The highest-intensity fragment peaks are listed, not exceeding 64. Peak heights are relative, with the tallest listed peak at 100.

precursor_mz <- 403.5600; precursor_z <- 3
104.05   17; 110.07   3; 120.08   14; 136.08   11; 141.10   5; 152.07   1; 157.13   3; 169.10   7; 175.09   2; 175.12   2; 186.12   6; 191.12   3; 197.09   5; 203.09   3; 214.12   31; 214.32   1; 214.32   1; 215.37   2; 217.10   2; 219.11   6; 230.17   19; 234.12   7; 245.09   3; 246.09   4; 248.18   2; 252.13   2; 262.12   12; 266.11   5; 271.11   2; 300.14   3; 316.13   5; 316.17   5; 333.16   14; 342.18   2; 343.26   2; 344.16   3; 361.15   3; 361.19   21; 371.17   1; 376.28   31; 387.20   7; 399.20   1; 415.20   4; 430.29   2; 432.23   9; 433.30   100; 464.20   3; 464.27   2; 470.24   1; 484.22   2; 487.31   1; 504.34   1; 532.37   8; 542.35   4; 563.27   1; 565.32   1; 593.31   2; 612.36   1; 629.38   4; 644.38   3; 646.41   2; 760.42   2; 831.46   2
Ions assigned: 376.28 -> y1 +K(tmt) | 433.30 -> y2 +G | 532.37 -> y3 +V | 646.41 -> y4 +N | 214.12 -> b2 +VN | 361.19 -> b3 +F | 432.23 -> b4 +A | 563.27 -> b5 +M | 629.38 -> y4-17 | 760.42 -> y5-17 | 831.46 -> y6-17 | 197.09 -> b2-17 | 344.16 -> b3-17 | 415.20 -> b4-17 | 186.12 -> a2 | 175.09 -> int AM-28 | 191.12 -> int FA-28 | 203.09 -> int AM | 219.11 -> int FA | 234.12 -> int NF-28 | 246.09 -> int MN | 262.12 -> int NF | 333.16 -> int NFA | 464.20 -> int NFAM | 104.05 -> immonium M | 120.08 -> immonium F | 230.17 -> tag ion
Likeliest peptide: VNFAMNVGK(tmt)
Certainty: 99%
Theoretical neutral mass: 1207.6586 Da
Share of listed intensity explained: 76%
Protein match: Pyruvate kinase PKM (PKM, P14618)
Protein positions: 490-498
Neutral mass: 1207.658 Da

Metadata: The sample analysed here came from Homo sapiens. Conditions of this sample: strain: iPSC line with NKX2-1 GFP and SFTPC tdTomato reporters; material: iPSC-derived alveolar epithelial type 2 cells; genotype: doxycycline-inducible KRAS G12D in AAVS1; extract: whole proteome; tmt mix: doxycycline vs vehicle. enzyme=trypsin. Acquired on Q Exactive HF-X. The software merged each recognised isotope cluster into one peak at charge 1.